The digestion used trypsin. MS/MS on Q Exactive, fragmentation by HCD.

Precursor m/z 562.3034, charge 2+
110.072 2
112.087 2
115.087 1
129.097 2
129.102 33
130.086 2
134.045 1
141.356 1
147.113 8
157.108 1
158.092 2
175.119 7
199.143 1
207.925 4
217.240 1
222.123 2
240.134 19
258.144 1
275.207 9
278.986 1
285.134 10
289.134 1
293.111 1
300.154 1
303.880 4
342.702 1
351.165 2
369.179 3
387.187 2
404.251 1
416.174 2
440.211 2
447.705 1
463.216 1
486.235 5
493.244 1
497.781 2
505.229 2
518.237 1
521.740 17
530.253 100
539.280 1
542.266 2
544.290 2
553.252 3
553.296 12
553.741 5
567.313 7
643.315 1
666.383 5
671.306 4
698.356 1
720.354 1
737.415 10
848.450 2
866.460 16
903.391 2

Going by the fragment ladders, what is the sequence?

The neutral mass of the precursor (m/z 562.3034, 2+) is 1122.592 Da.

y fragments, read from the C-terminus, starting with one water and one proton (19.018):
y1 147.113: +128.095 = K
y2 275.207: +128.094 = K
y3 404.251: +129.044 = E
y4 567.313: +163.062 = Y
y5 666.383: +99.070 = V
y6 737.415: +71.032 = A
y7 866.460: +129.045 = E
The whole peptide (MH+) lies 257.14 above the last y ion, matching possibly E + K, or R + T (order not shown)

For the b series, read from the N-terminus and start from a proton (1.007):
b2 258.144: +257.137 = possibly E + K, or R + T (order not shown)
b3 387.187: +129.043 = E
b ion 720.354: +333.167 = possibly F + W (order not shown)
MH+ - H2O - last b ion: 385.23 = a gap of unknown composition

So far the sequence reads {257.137}EAVYEKK, with masses in place of the unread parts.

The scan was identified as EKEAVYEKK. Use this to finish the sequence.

257.137 Da is EK, whose residues add up to 257.138.
Its calculated mass is 1122.592 Da, and the precursor gives 1122.592.

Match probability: 99%
Peaks accounted for: y1 +K = 147.113 | y2 +K = 275.207 | y3 +E = 404.251 | y4 +Y = 567.313 | y5 +V = 666.383 | y6 +A = 737.415 | y7 +E = 866.460 | y8²⁺ +K = 497.781 | b2 +EK = 258.144 | b3 +E = 387.187 | b6 +AVY = 720.354 | y1-H2O = 129.102 | y1-NH3 = 130.086 | y7-H2O = 848.450 | b2-H2O = 240.134 | b3-H2O = 369.179 | b4-H2O = 440.211 | b5-H2O = 539.280 | precursor-H2O²⁺ = 553.296 | EAV internal = 300.154 | EAVY internal = 463.216